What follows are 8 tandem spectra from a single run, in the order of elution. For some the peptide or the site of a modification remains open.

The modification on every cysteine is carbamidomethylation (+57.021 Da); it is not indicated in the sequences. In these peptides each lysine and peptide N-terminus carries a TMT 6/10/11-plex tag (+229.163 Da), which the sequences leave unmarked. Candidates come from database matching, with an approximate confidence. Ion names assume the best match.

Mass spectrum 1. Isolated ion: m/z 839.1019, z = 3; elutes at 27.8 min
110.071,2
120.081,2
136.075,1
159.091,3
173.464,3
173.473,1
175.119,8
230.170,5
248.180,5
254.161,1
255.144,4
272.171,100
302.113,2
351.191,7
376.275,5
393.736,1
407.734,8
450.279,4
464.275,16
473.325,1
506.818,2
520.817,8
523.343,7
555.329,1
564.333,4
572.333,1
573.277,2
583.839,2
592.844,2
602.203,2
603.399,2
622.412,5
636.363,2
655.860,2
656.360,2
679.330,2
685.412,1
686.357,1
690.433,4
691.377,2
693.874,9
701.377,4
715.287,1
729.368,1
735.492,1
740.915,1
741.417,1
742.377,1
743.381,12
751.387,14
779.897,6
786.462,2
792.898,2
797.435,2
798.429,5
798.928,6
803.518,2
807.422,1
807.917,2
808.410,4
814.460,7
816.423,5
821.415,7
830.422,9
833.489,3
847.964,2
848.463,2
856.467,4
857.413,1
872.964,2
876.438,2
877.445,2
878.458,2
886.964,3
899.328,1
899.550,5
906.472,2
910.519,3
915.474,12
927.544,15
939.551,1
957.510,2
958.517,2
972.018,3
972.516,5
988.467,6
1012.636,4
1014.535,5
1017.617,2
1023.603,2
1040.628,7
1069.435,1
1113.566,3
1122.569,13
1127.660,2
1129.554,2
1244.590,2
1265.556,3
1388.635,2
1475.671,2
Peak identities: 175.12: y1, 272.17: y2, 573.28: y4, 686.36: y5, 743.38: y6, 856.47: y7, 957.51: y8, 1014.54: y9, 1129.55: y10, 1244.59: y11, 1388.64: y13, 1475.67: y14, 572.33: b3, 701.38: b4, 351.19: b4(2+), 814.46: b5, 407.73: b5(2+), 927.54: b6, 464.28: b6(2+), 1040.63: b7, 520.82: b7(2+), 1127.66: b8, 564.33: b8(2+), 592.84: b9(2+), 636.36: b10(2+), 693.87: b11(2+), 751.39: b12(2+), 779.90: b13(2+), 830.42: b14(2+), 886.96: b15(2+), 915.47: b16(2+), 972.02: b17(2+), 1122.57: b19(2+), 254.16: y2-H2O, 255.14: y2-NH3, 797.44: b5-NH3, 910.52: b6-NH3, 1023.60: b7-NH3, 555.33: b8-H2O(2+), 583.84: b9-H2O(2+), 742.38: b12-H2O(2+), 821.42: b14-H2O(2+), 906.47: b16-H2O(2+), 1113.57: b19-H2O(2+), 786.46: a5, 899.55: a6, 1012.64: a7, 302.11: internal-WD, 159.09: imm(W), 230.17: cleaved tag, 958.52: y8 isotope, 972.52: b17(2+) isotope
Peptide call: RGEELLISGSDDGTIGIWDPR (confidence 0.99)
Organism: Chaetomium thermophilum; Residues whose order the peaks leave open: R1-E3, W18-D19

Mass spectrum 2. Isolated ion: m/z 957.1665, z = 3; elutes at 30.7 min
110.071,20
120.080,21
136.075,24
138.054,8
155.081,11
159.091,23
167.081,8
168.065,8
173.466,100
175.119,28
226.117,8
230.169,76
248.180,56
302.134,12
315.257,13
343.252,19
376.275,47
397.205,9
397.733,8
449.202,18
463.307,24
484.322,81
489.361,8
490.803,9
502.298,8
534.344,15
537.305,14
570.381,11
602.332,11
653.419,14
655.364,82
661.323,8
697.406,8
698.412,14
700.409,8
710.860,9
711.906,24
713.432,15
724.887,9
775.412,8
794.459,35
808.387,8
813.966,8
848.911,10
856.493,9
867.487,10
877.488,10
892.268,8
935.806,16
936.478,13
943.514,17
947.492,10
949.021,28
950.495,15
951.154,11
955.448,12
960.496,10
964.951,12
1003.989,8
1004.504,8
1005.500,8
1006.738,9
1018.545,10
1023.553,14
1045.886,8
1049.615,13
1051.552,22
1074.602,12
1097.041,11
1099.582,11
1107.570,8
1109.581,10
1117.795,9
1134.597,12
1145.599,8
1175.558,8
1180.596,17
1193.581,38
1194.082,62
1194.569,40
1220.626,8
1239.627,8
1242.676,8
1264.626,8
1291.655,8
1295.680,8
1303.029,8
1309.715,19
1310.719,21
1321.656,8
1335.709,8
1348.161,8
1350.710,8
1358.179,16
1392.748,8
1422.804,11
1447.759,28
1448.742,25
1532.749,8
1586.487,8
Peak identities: none made
Peptide call: no confident match

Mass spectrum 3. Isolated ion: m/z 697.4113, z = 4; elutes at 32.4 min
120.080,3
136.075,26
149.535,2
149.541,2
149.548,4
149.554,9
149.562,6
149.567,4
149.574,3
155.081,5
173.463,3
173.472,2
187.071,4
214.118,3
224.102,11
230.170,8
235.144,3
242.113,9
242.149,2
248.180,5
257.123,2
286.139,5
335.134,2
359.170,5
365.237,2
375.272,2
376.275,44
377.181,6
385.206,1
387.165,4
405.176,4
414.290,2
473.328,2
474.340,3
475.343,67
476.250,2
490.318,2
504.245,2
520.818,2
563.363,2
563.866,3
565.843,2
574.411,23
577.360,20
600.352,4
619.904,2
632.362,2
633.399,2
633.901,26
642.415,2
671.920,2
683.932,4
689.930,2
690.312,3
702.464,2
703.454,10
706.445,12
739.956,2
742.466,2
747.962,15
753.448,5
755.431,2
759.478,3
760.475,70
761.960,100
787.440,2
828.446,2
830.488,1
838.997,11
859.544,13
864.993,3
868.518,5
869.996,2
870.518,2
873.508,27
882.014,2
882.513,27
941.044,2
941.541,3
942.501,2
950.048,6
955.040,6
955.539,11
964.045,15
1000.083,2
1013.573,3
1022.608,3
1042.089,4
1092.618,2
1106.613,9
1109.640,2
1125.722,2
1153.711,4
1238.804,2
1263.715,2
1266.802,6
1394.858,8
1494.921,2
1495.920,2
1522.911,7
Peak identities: 376.28: y1, 475.34: y2, 574.41: y3, 703.45: y4, 760.48: y5, 859.54: y6, 1022.61: y7, 1109.64: y8, 1263.72: y10, 632.36: y10(2+), 873.51: y14(2+), 870.52: b5, 520.82: b7(2+), 1153.71: b8, 577.36: b8(2+), 1266.80: b9, 633.90: b9(2+), 1394.86: b10, 1522.91: b11, 761.96: b11(2+), 839.00: b13(2+), 882.51: b14(2+), 964.05: b15(2+), 1013.57: b16(2+), 1042.09: b17(2+), 1106.61: b18(2+), 742.47: y5-H2O, 1092.62: y8-NH3, 864.99: y14-NH3(2+), 950.05: y16-NH3(2+), 753.45: b11-NH3(2+), 830.49: b13-NH3(2+), 955.04: b15-H2O(2+), 955.54: b15-NH3(2+), 1125.72: a8, 1238.80: a9, 1494.92: a11, 155.08: internal-PG, 187.07: internal-GE, 224.10: internal-PGS-H2O, 242.11: internal-PGS, 242.15: internal-LQ, 257.12: internal-QQ, 286.14: internal-VGE, 385.21: internal-VGEV, 405.18: internal-PGSY, 504.25: internal-PGSYV, 136.08: imm(Y), 230.17: cleaved tag, 1495.92: a11 isotope
Peptide call: LLREELGLLQQPGSYVGEVVK isolated at M+1 (confidence 0.99)
Organism: Chaetomium thermophilum; Residues whose order the peaks leave open: L1-E5, L6-G7, P12-G13

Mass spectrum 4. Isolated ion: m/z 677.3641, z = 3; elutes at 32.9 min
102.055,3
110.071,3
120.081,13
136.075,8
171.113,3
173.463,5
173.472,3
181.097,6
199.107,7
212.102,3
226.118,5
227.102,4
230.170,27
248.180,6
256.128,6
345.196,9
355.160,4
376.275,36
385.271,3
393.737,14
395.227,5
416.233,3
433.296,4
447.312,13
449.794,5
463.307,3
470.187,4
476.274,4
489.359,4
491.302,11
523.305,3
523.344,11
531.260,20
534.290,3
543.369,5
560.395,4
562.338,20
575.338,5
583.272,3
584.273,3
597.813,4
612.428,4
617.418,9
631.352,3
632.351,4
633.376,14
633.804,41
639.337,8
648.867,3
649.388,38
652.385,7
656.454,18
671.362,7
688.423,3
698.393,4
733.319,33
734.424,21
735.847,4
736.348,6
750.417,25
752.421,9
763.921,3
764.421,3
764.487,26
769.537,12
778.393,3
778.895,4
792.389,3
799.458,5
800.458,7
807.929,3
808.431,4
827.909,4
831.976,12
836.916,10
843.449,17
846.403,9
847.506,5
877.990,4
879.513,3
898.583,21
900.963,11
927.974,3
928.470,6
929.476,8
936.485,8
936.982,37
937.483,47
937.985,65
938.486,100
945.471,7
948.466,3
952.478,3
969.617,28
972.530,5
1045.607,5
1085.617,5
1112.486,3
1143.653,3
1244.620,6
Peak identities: 376.28: y1, 447.31: y2, 560.40: y3, 617.42: y4, 764.49: y5, 972.53: y7, 1085.62: y8, 649.39: y10(2+), 750.42: y12(2+), 807.93: y13(2+), 843.45: y14(2+), 345.20: b1, 416.23: b2, 531.26: b3, 733.32: b5, 846.40: b6, 945.47: b7, 543.37: y3-NH3, 698.39: y11-NH3(2+), 671.36: precursor-H2O(3+), 120.08: imm(F), 230.17: cleaved tag, 808.43: y13(2+) isotope
Peptide call: DADSDLVLADFGIAK + a sodium ion in place of a proton (+21.982 Da) (site open) (confidence 0.90)
Organism: Chaetomium thermophilum

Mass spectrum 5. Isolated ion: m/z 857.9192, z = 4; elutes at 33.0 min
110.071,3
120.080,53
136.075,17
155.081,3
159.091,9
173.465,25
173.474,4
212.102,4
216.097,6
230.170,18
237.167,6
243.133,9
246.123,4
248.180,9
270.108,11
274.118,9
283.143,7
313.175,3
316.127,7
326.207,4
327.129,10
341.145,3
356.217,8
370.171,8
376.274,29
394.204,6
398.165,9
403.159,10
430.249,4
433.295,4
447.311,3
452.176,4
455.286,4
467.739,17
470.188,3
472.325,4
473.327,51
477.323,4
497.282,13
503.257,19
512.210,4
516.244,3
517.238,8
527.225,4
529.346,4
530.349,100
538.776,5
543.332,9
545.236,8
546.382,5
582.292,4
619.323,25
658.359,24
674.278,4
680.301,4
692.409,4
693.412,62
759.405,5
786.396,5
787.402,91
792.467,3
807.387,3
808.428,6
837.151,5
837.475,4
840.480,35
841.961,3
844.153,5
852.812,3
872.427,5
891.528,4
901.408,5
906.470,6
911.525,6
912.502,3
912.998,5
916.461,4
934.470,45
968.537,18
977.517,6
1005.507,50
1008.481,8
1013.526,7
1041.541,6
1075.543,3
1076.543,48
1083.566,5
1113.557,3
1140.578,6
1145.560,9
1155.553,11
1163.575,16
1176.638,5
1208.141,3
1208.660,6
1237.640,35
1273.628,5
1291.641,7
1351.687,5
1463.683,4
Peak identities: 376.27: y1, 473.33: y2, 237.17: y2(2+), 530.35: y3, 693.41: y4, 840.48: y5, 911.53: y6, 968.54: y7, 1083.57: y8, 1140.58: y9, 1237.64: y10, 619.32: y10(2+), 1351.69: y11, 430.25: b2, 543.33: b3, 658.36: b4, 787.40: b5, 934.47: b6, 1005.51: b7, 1076.54: b8, 1163.58: b9, 1291.64: b10, 1463.68: b12, 916.46: b6-H2O, 1145.56: b9-H2O, 1273.63: b10-H2O, 759.41: a5, 906.47: a6, 977.52: a7, 155.08: internal-PG, 212.10: internal-NP, 216.10: internal-SQ, 243.13: internal-EL, 246.12: internal-SW-CO, 270.11: internal-PGD, 274.12: internal-SW, 316.13: internal-WE, 327.13: internal-PGDG, 398.17: internal-PGDGA, 403.16: internal-SWE, 516.24: internal-SWEL, 545.24: internal-PGDGAF, 120.08: imm(F), 136.08: imm(Y), 159.09: imm(W), 230.17: cleaved tag
Peptide call: EALDEFAASQN[+0.9840]GVSWELNPGDGAFYGPK (confidence 0.90)
Organism: Chaetomium thermophilum; Residues whose order the peaks leave open: E1-A2, N11-G12, V13-L17

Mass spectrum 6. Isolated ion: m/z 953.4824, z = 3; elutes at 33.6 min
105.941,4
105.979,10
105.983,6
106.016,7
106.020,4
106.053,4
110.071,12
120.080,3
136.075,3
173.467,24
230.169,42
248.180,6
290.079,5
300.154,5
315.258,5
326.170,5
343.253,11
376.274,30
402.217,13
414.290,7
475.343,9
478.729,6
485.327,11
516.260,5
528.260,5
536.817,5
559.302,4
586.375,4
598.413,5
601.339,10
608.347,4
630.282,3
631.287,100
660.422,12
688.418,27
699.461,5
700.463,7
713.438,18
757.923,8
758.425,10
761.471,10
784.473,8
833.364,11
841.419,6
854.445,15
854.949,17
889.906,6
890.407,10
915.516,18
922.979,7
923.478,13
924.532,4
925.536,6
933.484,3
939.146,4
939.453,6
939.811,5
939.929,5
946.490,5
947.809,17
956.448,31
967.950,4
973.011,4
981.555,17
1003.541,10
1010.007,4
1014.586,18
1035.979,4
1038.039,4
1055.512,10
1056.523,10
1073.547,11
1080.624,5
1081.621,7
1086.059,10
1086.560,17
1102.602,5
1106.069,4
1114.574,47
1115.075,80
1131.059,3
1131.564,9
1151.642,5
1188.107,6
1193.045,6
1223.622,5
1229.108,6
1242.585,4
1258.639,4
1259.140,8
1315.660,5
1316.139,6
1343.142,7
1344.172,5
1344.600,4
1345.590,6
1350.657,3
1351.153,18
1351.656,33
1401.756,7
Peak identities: 376.27: y1, 475.34: y2, 660.42: y4, 761.47: y5, 924.53: y6, 981.56: y7, 1080.62: y8, 1401.76: y11, 757.92: y12(2+), 1114.57: y18(2+), 1229.11: y20(2+), 402.22: b2, 516.26: b3, 631.29: b4, 841.42: b6, 956.45: b7, 1055.51: b8, 1344.60: b10, 586.38: y3-NH3, 1106.07: y18-NH3(2+), 947.81: precursor-NH3(3+), 300.15: internal-EIG, 326.17: internal-DPL, 136.08: imm(Y), 230.17: cleaved tag, 758.43: y12(2+) isotope, 1056.52: b8 isotope, 1081.62: y8 isotope, 1115.08: y18(2+) isotope
Peptide call: GDNDPLDVCEIGELVGYTGQVK with a sodium ion in place of a proton (+21.982 Da); the site is not settled (confidence 0.90)
Organism: Chaetomium thermophilum

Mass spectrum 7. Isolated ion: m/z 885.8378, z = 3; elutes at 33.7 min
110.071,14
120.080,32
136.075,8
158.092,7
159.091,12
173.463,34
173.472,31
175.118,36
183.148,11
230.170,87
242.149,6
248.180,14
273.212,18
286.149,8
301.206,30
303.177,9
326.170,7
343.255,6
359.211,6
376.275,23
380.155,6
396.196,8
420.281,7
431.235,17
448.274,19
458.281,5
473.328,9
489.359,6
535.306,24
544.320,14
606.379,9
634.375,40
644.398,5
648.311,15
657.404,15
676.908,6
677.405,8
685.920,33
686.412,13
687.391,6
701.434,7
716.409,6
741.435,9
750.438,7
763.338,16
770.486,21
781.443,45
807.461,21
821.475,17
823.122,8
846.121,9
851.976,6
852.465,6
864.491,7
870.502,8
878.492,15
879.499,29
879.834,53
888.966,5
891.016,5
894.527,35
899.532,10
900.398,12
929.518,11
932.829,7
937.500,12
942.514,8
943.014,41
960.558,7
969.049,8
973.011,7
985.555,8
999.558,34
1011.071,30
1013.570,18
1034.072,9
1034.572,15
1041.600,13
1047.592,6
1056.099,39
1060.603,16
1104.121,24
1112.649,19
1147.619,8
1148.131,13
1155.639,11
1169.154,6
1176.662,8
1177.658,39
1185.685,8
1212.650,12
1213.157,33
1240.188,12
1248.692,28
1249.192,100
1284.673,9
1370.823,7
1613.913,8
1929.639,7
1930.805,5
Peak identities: 175.12: y1, 303.18: y2, 431.24: y3, 544.32: y4, 657.40: y5, 770.49: y6, 899.53: y7, 1013.57: y8, 1370.82: y9, 685.92: y9(2+), 750.44: y10(2+), 1613.91: y11, 807.46: y11(2+), 1011.07: y14(2+), 1060.60: y15(2+), 1104.12: y16(2+), 1177.66: y17(2+), 301.21: b1, 448.27: b2, 535.31: b3, 634.38: b4, 781.44: b5, 894.53: b6, 1041.60: b7, 1155.64: b8, 1284.67: b9, 821.48: b10(2+), 878.49: b11(2+), 943.01: b12(2+), 999.56: b13(2+), 1056.10: b14(2+), 1112.65: b15(2+), 1176.66: b16(2+), 158.09: y1-NH3, 286.15: y2-NH3, 676.91: y9-H2O(2+), 677.41: y9-NH3(2+), 741.44: y10-H2O(2+), 1047.59: b14-NH3(2+), 273.21: a1, 420.28: a2, 606.38: a4, 879.50: precursor-H2O(3+), 879.83: precursor-NH3(3+), 242.15: internal-LQ, 120.08: imm(F), 230.17: cleaved tag
Peptide call: AFSVFLFNEKNELLLQQR isolated at M+1 (confidence 0.99)
Organism: Chaetomium thermophilum; Residues whose order the peaks leave open: none

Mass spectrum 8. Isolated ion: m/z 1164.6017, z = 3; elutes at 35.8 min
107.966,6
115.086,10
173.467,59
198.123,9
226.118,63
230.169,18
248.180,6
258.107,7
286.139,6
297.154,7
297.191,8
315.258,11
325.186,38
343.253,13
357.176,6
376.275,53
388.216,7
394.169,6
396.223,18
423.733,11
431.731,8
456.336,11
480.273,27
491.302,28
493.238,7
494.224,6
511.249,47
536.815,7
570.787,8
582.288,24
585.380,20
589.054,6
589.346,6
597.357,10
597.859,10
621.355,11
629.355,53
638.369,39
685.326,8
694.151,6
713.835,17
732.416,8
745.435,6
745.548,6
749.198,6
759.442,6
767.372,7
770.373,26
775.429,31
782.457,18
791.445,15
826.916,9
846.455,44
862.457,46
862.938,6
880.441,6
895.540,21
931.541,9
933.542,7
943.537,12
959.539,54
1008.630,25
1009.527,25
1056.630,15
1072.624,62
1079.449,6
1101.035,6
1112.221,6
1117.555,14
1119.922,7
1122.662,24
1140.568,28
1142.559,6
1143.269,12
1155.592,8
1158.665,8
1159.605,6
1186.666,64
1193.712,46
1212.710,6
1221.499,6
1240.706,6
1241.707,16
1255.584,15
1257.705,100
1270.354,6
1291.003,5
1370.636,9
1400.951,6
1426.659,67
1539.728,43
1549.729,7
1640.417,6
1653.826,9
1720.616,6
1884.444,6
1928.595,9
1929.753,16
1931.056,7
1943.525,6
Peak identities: 376.28: y1, 491.30: y2, 638.37: y3, 775.43: y4, 388.22: y4(2+), 862.46: y5, 431.73: y5(2+), 1009.53: y6, 1140.57: y7, 570.79: y7(2+), 1255.58: y8, 685.33: y9(2+), 1426.66: y10, 713.84: y10(2+), 1539.73: y11, 770.37: y11(2+), 826.92: y12(2+), 1117.56: y18(2+), 343.25: b1, 456.34: b2, 585.38: b3, 732.42: b4, 846.46: b5, 959.54: b6, 1072.62: b7, 1186.67: b8, 1257.71: b9, 782.46: b5-CH4SO, 895.54: b6-CH4SO, 1008.63: b7-CH4SO, 1122.66: b8-CH4SO, 1193.71: b9-CH4SO, 315.26: a1, 931.54: a6, 1158.67: a8, 198.12: internal-PQ-CO, 226.12: internal-PQ, 258.11: internal-ADA, 286.14: internal-VAD, 297.15: internal-APQ, 325.19: internal-PQV, 357.18: internal-VADA, 396.22: internal-INAP, 511.25: internal-PQVAD, 582.29: internal-PQVADA, 230.17: cleaved tag
Peptide call: LLEM[+15.9949]NLINAPQVADAILGNDMFSHFDK isolated at M+1 (confidence 0.99)
Organism: Chaetomium thermophilum; Residues whose order the peaks leave open: P10-A15

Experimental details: The sample material stems from Thermochaetoides thermophila. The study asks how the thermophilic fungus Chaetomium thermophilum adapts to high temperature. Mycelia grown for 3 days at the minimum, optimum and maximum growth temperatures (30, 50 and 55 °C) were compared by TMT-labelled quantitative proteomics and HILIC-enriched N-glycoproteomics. Sample conditions: strain: CGMCC 3.17990; material: mycelium; medium: CCM medium; time: 3 days growth; temperature: 30, 50 and 55 °C mixed in one TMT set; fraction: 11. Proteolysis was carried out with trypsin. Mass spectrometer: Q Exactive Plus. Fragmentation method: HCD.